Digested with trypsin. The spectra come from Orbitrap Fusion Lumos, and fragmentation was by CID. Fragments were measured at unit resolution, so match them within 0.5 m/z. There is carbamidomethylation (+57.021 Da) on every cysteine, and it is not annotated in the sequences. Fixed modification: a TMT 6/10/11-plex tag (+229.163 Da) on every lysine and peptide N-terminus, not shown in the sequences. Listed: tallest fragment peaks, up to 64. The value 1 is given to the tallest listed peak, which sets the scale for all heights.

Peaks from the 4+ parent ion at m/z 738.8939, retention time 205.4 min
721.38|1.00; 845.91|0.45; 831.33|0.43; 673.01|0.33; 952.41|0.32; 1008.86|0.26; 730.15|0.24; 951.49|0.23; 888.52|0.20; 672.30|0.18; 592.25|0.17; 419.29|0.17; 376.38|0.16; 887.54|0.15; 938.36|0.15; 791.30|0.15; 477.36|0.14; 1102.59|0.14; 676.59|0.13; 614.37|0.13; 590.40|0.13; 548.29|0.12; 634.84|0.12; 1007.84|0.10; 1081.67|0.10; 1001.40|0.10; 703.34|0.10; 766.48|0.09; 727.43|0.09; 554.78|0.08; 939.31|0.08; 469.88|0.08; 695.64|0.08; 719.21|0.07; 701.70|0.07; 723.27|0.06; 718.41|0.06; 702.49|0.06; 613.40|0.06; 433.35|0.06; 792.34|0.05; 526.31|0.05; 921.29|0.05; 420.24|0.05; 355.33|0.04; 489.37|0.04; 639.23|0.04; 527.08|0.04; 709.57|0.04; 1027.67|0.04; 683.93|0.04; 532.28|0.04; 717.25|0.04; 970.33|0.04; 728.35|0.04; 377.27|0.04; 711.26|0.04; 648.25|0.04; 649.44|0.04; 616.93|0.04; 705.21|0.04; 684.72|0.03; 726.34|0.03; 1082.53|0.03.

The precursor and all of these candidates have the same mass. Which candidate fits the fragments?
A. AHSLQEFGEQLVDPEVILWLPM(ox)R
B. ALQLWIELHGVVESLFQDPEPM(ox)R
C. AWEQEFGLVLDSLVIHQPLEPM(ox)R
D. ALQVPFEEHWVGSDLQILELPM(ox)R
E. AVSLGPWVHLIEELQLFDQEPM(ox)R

Option: E; peptide: AVSLGPWVHLIEELQLFDQEPM(ox)R. Matched b and y ion counts: 6 for A, 5 for B, 4 for C, 4 for D and 17 for E.

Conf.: near certain, 99%
Interpreted peaks: 831.33 = b13^2+, 951.49 = b15^2+, 419.29 = y3, 887.54 = b14^2+, 938.36 = y7, 791.30 = y6, 676.59 = y5, 590.40 = y9^2+, 548.29 = y4, 1081.67 = b17^2+, 766.48 = b12^2+ or y18^3+, 939.31 = y7 isotope, 469.88 = y7^2+, 792.34 = y6 isotope, 526.31 = y8^2+, 420.24 = y3 isotope